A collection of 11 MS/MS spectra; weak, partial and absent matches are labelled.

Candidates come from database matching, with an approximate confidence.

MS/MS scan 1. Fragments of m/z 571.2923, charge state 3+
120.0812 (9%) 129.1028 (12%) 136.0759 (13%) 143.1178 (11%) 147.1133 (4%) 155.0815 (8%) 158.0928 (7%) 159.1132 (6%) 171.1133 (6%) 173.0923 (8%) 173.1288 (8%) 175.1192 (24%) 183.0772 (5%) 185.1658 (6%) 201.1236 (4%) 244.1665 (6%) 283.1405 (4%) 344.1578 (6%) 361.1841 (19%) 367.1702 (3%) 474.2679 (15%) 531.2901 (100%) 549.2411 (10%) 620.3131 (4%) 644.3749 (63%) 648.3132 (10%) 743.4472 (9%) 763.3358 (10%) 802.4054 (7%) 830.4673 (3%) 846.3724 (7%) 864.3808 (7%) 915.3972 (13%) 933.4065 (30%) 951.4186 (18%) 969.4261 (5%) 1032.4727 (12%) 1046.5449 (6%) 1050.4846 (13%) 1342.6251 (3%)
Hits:
1. EAGATHVDTSVLGIGER (99%)
Explained peaks: 175.1192 is y1+, 361.1841 is y3+, 474.2679 is y4+, 531.2901 is y5+, 644.3749 is y6+, 743.4472 is y7+, 830.4673 is y8+, 1046.5449 is y10+, 969.4261 is b10+, 158.0928 is y1-NH3+, 344.1578 is y3-NH3+, 183.0772 is b2-H2O+, 549.2411 is b6-H2O+, 648.3132 is b7-H2O+, 763.3358 is b8-H2O+, 864.3808 is b9-H2O+, 951.4186 is b10-H2O+, 1050.4846 is b11-H2O+, 173.0923 is a2+, 143.1178 is int(LG-CO), 171.1133 is int(LG), 367.1702 is int(GATH)

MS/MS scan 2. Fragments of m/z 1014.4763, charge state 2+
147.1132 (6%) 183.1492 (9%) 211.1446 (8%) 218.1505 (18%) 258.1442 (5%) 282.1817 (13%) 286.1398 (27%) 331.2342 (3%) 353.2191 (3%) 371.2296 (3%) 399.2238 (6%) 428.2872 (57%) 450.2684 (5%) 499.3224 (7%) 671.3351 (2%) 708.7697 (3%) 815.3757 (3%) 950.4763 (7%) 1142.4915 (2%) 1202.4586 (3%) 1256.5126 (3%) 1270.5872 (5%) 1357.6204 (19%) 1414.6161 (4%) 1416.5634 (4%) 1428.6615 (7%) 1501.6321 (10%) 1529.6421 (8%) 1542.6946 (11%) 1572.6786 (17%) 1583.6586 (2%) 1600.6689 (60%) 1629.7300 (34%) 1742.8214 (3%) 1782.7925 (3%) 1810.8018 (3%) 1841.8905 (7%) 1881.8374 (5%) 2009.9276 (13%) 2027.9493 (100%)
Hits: unknown

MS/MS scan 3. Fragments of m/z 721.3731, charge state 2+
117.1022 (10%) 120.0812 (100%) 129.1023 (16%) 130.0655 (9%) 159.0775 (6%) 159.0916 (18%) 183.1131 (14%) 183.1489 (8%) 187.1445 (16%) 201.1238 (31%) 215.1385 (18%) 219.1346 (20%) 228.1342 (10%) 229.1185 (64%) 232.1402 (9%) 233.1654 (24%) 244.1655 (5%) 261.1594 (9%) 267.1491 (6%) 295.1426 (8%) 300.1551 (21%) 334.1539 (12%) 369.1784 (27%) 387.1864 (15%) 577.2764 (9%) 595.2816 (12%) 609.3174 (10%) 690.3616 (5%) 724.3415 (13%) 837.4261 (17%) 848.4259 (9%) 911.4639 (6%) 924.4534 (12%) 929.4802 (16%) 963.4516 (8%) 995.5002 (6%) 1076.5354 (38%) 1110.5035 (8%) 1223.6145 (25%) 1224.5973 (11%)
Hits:
1. IDASIDKWFFIS (99%)
Explained peaks: 219.1346 is y2+, 229.1185 is b2+, 300.1551 is b3+, 387.1864 is b4+, 929.4802 is b8+, 1076.5354 is b9+, 1223.6145 is b10+, 924.4534 is y7-H2O+, 369.1784 is b4-H2O+, 911.4639 is b8-H2O+, 201.1238 is a2+, 159.0775 is int(AS), 233.1654 is int(FI-CO), 261.1594 is int(FI), 267.1491 is int(FF-CO), 295.1426 is int(FF), 334.1539 is int(WF), 577.2764 is int(DKWF), 609.3174 is int(KWFF), 120.0812 is imm(F), 159.0916 is imm(W)

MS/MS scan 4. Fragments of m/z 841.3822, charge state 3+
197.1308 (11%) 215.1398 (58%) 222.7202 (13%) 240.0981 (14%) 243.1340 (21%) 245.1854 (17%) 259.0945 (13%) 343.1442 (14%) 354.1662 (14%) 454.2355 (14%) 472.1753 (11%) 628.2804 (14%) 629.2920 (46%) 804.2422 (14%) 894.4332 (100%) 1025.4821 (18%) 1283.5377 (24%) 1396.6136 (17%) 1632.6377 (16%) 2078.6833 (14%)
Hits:
1. EIEQFYSTQIEEMPMNVADLI and a sodium ion in place of a proton (+21.982 Da), position not fixed by the fragments (40%)
2. anything else (60%)
Explained peaks: 245.1854 is y2+, 894.4332 is y8+, 1025.4821 is y9+, 243.1340 is b2+, 354.1662 is b3-H2O+, 629.2920 is b5-H2O+, 215.1398 is a2+, 343.1442 is int(PMN)

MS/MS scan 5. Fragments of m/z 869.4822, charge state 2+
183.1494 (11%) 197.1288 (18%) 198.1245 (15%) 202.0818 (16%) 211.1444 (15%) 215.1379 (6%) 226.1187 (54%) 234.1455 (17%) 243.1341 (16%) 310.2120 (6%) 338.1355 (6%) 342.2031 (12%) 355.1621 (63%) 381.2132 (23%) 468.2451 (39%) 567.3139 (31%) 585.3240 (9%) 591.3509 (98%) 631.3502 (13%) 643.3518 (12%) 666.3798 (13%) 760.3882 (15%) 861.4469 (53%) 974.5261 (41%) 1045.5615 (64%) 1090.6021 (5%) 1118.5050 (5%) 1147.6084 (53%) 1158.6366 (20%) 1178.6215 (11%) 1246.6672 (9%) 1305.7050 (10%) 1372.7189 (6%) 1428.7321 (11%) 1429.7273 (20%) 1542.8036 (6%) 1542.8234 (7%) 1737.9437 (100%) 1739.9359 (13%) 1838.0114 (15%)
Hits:
1. PVIGGHSGETIVPLFSK (85%)
2. anything else (15%)
Explained peaks: 234.1455 is y2+, 381.2132 is y3+, 591.3509 is y5+, 1090.6021 is y10+, 1428.7321 is y14+, 197.1288 is b2+, 310.2120 is b3+, 1147.6084 is b12+, 1737.9437 is parent+

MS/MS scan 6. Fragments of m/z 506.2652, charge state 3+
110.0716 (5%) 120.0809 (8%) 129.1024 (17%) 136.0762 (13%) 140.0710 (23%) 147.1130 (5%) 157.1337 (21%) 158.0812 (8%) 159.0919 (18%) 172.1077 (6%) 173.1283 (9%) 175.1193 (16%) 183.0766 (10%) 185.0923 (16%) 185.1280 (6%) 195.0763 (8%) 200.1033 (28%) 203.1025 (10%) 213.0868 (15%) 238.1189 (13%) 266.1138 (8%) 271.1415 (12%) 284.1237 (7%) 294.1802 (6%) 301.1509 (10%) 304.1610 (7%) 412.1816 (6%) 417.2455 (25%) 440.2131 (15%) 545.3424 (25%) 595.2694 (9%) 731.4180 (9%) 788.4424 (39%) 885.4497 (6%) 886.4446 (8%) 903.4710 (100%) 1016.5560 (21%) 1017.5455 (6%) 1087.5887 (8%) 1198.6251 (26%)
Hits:
1. ETAQAIN(deam)GWKLER (99%)
Explained peaks: 175.1193 is y1+, 304.1610 is y2+, 417.2455 is y3+, 545.3424 is y4+, 731.4180 is y5+, 788.4424 is y6+, 903.4710 is y7+, 1016.5560 is y8+, 1087.5887 is y9+, 885.4497 is y7-H2O+, 886.4446 is y7-NH3+, 1198.6251 is y10-NH3+, 213.0868 is b2-H2O+, 284.1237 is b3-H2O+, 412.1816 is b4-H2O+, 203.1025 is a2+, 157.1337 is int(AI-CO), 172.1077 is int(AQ-CO), 185.1280 is int(AI), 200.1033 is int(AQ), 271.1415 is int(AQA), 301.1509 is int(TAQ), 159.0919 is imm(W)

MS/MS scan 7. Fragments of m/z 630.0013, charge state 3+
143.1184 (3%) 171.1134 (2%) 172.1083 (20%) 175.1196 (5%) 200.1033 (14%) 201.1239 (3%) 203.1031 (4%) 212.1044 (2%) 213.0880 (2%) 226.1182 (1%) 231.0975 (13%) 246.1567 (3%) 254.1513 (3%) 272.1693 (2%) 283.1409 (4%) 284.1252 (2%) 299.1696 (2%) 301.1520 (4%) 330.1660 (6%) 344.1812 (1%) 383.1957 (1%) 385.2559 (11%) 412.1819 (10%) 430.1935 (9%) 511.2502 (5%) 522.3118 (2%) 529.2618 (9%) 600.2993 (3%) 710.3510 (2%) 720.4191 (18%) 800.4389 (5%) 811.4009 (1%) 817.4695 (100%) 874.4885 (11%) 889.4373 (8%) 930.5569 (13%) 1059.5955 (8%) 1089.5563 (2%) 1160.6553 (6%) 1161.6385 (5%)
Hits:
1. (cam)-AATEVAQTELPPTHPIR (70%)
2. anything else (30%)
Explained peaks: 175.1196 is y1+, 385.2559 is y3+, 522.3118 is y4+, 720.4191 is y6+, 817.4695 is y7+, 930.5569 is y8+, 1059.5955 is y9+, 1160.6553 is y10+, 200.1033 is b2+, 301.1520 is b3+, 430.1935 is b4+, 529.2618 is b5+, 600.2993 is b6+, 800.4389 is y7-NH3+, 283.1409 is b3-H2O+, 412.1819 is b4-H2O+, 511.2502 is b5-H2O+, 710.3510 is b7-H2O+, 811.4009 is b8-H2O+, 172.1083 is a2+, 143.1184 is int(VA-CO), 171.1134 is int(VA), 203.1031 is int(TE-CO), 213.0880 is int(TE-H2O), 231.0975 is int(TE), 299.1696 is int(VAQ), 330.1660 is int(TEV), 344.1812 is int(TEL)

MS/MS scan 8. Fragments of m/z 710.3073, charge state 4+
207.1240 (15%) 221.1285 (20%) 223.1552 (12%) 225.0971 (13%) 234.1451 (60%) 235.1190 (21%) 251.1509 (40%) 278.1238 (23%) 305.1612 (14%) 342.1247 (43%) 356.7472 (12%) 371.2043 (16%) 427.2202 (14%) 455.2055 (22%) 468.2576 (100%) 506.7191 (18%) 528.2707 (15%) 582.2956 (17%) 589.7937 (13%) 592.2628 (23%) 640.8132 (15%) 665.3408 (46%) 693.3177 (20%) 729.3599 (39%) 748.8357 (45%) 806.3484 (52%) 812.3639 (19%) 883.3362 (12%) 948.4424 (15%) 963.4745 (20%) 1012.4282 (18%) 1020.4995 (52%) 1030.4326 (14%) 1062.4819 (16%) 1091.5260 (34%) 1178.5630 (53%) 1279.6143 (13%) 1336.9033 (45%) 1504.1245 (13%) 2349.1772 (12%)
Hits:
1. GM(ox)HIHTFGDNTN(deam)GC(cam)TSAGPHFNPHSK (90%)
Explained peaks: 234.1451 is y2+, 371.2043 is y3+, 468.2576 is y4+, 582.2956 is y5+, 729.3599 is y6+, 963.4745 is y8+, 1020.4995 is y9+, 1091.5260 is y10+, 1178.5630 is y11+, 589.7937 is y11++, 1279.6143 is y12+, 748.8357 is y14++, 806.3484 is y15++, 342.1247 is b3+, 455.2055 is b4+, 592.2628 is b5+, 693.3177 is b6+, 1012.4282 is b9+, 506.7191 is b9++, 278.1238 is b3-CH4SO+, 207.1240 is int(PH-CO), 223.1552 is int(HI-CO), 225.0971 is int(HS), 235.1190 is int(PH), 251.1509 is int(HI)

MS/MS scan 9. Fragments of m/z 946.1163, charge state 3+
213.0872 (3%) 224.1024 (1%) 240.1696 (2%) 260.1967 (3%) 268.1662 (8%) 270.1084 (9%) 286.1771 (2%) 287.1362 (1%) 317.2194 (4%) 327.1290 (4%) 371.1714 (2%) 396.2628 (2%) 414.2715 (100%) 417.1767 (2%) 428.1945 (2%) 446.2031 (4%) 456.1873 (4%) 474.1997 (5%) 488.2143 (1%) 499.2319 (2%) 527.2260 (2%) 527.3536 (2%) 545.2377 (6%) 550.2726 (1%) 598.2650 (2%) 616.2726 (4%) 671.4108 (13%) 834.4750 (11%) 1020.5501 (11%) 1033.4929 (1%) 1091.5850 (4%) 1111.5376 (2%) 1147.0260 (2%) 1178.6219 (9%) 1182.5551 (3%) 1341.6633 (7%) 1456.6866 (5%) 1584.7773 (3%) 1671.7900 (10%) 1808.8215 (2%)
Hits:
1. GPN(deam)GFAAGVGAQHSQDYSAWYGSIPGLK (99%)
Explained peaks: 260.1967 is y2+, 317.2194 is y3+, 414.2715 is y4+, 527.3536 is y5+, 671.4108 is y7+, 834.4750 is y8+, 1020.5501 is y9+, 1091.5850 is y10+, 1178.6219 is y11+, 1341.6633 is y12+, 1456.6866 is y13+, 1584.7773 is y14+, 1671.7900 is y15+, 270.1084 is b3+, 327.1290 is b4+, 474.1997 is b5+, 545.2377 is b6+, 616.2726 is b7+, 396.2628 is y4-H2O+, 456.1873 is b5-H2O+, 527.2260 is b6-H2O+, 598.2650 is b7-H2O+, 446.2031 is a5+, 213.0872 is int(PN(deam)), 268.1662 is int(IPG), 417.1767 is int(PN(deam)GF), 488.2143 is int(PN(deam)GFA)

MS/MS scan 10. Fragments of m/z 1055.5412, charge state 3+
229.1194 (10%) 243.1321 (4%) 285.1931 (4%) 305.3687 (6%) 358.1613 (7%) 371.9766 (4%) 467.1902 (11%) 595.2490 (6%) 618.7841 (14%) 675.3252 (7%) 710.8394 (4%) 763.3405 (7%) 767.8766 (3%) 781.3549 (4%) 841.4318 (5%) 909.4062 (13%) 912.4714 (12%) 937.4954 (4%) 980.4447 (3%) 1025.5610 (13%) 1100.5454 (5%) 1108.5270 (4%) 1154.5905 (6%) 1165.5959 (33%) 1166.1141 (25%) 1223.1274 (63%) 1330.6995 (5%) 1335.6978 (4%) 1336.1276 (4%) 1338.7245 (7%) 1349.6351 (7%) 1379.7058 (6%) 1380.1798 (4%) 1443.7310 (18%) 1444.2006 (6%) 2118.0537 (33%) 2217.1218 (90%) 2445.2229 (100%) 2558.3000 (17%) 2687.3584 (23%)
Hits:
1. DDVHQSVQAQQLALALRDEVIDLEAAGIF (99%)
Explained peaks: 467.1902 is b4+, 595.2490 is b5+, 781.3549 is b7+, 909.4062 is b8+, 980.4447 is b9+, 618.7841 is b11++, 1349.6351 is b12+, 675.3252 is b12++, 710.8394 is b13++, 937.4954 is b17++, 2118.0537 is b19+, 2217.1218 is b20+, 1165.5959 is b21++, 2445.2229 is b22+, 1223.1274 is b22++, 2558.3000 is b23+, 2687.3584 is b24+, 1379.7058 is b25++, 1443.7310 is b27++, 763.3405 is b7-H2O+, 1100.5454 is b20-NH3++, 229.1194 is int(EV), 243.1321 is int(LE), 358.1613 is int(DLE)

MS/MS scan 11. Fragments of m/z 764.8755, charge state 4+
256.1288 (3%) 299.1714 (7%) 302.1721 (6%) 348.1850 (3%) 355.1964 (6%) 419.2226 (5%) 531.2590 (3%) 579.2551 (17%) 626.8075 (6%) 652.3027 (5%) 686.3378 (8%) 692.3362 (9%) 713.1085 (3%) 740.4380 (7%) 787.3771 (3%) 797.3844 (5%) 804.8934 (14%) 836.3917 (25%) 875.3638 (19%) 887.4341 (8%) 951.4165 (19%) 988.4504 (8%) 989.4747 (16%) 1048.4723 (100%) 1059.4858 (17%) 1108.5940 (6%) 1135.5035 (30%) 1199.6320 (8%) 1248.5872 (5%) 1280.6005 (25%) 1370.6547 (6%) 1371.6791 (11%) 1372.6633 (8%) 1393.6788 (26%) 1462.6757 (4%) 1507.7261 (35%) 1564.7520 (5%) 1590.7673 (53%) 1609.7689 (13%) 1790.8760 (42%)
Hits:
1. (cam)-LQTDHIGHTGYINTVTISPDGSLC(cam)ASGGK (65%)
2. anything else (35%)
Explained peaks: 348.1850 is y4+, 419.2226 is y5+, 579.2551 is y6+, 692.3362 is y7+, 836.3917 is y9+, 951.4165 is y10+, 1048.4723 is y11+, 1135.5035 is y12+, 1248.5872 is y13+, 299.1714 is b2+, 652.3027 is b5+, 1280.6005 is b11+, 1393.6788 is b12+, 1507.7261 is b13+, 804.8934 is b14++, 1370.6547 is y27-H2O++, 1590.7673 is b14-H2O+, 1790.8760 is b16-H2O+, 302.1721 is int(TVT)

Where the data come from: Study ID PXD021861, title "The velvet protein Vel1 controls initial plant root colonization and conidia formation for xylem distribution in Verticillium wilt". The specimen is from Verticillium dahliae JR2. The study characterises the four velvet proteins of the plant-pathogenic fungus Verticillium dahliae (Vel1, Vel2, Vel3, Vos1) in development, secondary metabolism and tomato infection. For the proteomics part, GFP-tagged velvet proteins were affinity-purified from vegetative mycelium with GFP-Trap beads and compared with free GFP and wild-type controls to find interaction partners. The protease here was trypsin. MS/MS acquired on Q Exactive HF. Processing: isotope clusters collapsed and converted to charge 1; other peaks left as measured.